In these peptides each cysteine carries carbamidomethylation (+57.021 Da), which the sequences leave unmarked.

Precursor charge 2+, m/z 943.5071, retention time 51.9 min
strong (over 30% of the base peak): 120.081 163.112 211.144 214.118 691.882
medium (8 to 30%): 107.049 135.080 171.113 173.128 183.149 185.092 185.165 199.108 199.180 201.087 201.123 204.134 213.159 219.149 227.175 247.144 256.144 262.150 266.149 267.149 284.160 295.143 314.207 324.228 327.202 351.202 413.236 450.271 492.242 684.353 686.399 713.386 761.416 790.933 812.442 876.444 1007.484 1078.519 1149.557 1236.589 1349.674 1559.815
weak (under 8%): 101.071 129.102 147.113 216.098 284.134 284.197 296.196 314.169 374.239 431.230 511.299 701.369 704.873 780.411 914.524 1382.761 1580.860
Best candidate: VNIPLLSAAMDK(+42.01)VTESR [confident, 99%]
Calculated mass: 1884.9979 Da; Explained intensity: 26%; Cleavages seen: 11 of 16; Source protein: Inosine-5'-monophosphate dehydrogenase (guaB, Q9L0I7); Protein positions: 48-64; Organism: Streptomyces coelicolor; Residues whose order the peaks leave open: V1-N2, P4-L5, K12-V13, T14-E15, S16-R17
Labelled peaks: b2+ at 214.12, y2+ at 262.15, internal LLS-H2O at 296.20, internal LLS at 314.21, internal IPL at 324.23, b3+ at 327.20, y4+ at 492.24, y6+ at 761.42, y14++ at 780.41, y7+ at 876.44, y8+ at 1007.48, y9+ at 1078.52, y10+ at 1149.56, y11+ at 1236.59, y12+ at 1349.67, y14+ at 1559.82

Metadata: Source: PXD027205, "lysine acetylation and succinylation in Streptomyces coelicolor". In terms of species, the sample is from Streptomyces coelicolor. The sample: strain: M145; material: mycelium cells; medium: TSB with 50 mM glucose; time: log phase, 2 days. The digestion used trypsin. Acquisition: HCD on Q Exactive HF-X.